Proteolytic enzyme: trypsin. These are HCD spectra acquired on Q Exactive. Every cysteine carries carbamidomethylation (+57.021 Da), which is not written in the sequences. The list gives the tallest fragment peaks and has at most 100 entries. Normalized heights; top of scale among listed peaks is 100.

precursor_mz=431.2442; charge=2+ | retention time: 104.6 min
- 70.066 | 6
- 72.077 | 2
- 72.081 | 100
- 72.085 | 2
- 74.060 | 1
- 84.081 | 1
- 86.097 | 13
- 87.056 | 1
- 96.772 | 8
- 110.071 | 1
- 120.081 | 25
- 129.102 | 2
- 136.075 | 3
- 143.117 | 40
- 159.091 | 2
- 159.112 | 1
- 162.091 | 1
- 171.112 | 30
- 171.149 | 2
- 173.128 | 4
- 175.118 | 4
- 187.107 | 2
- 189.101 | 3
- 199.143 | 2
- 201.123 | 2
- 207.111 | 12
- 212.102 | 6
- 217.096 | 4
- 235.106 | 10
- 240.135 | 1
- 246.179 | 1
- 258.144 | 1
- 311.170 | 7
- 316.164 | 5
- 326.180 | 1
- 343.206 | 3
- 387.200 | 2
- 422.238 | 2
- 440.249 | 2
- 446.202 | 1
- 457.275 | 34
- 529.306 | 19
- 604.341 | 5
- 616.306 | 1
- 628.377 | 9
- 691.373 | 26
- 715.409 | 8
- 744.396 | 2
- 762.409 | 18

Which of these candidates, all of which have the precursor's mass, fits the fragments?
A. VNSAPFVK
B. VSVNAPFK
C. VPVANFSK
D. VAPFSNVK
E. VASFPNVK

E
Counting the matched b and y ions gives 3 for A, 2 for B, 1 for C, 5 for D and 8 for E.

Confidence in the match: very strong
Ions assigned: 70.066 Imm-P, 72.081 Imm-V, 84.081 Imm-K-NH3, 87.056 Imm-N, 120.081 Imm-F, 129.102 y1-H2O+, 143.117 a2+, 171.112 b2+, 207.111 internal-SF-CO, 212.102 internal-PN, 217.096 internal-SF-H2O, 235.106 internal-SF, 240.135 b3-H2O+, 246.179 y2+, 258.144 b3+, 311.170 internal-PNV, 387.200 b4-H2O+, 422.238 prec-H2O++, 440.249 y4-NH3+, 446.202 internal-SFPN, 457.275 y4+, 604.341 y5+, 616.306 b6+, 691.373 y6+, 744.396 y7-H2O+, 762.409 y7+